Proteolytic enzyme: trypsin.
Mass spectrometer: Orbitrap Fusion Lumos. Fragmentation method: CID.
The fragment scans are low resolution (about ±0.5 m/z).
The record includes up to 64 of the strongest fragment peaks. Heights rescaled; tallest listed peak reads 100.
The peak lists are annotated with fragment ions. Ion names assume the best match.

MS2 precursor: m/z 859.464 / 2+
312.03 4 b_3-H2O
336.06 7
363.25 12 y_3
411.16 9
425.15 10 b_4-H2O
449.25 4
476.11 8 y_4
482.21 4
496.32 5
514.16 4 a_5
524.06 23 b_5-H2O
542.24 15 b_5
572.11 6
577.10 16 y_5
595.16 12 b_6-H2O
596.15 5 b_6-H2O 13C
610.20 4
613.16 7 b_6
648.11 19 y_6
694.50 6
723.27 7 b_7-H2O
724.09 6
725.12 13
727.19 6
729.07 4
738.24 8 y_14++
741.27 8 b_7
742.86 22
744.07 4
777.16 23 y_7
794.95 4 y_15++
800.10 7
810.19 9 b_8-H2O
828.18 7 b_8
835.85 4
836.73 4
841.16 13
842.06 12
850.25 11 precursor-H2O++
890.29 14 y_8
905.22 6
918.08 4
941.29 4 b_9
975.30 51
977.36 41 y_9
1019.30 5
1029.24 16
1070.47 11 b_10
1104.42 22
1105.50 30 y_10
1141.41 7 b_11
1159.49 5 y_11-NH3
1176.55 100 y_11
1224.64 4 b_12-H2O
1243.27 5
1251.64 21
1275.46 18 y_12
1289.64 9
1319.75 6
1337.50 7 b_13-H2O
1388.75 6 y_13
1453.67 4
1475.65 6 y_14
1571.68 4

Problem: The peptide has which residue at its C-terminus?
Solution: K (lysine).

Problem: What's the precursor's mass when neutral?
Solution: 1716.913 Da, found by subtracting 1.00728 from the m/z and multiplying the difference by 2.

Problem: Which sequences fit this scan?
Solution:
  ELSLVAQSIEATLSEK, 99%

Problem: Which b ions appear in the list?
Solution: b5, b6, b7, b8, b9, b10 and b11.

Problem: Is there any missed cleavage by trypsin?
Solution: Count: 0.